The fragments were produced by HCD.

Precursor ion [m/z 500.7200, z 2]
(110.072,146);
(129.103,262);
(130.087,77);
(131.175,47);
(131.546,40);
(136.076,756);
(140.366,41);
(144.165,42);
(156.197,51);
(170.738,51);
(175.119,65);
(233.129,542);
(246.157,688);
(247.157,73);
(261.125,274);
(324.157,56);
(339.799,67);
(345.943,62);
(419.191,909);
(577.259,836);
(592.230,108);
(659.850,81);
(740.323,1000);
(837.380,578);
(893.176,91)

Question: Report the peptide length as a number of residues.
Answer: 8 residues.

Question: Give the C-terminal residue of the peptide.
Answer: R = arginine.

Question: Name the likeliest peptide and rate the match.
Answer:
1) YPYSEDAR, 90%

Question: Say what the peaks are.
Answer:
- 136.076: Imm-Y
- 175.119: y1
- 233.129: a2
- 246.157: y2
- 261.125: b2
- 419.191: y7++
- 577.259: y5
- 592.230: int. PYSED
- 740.323: y6
- 837.380: y7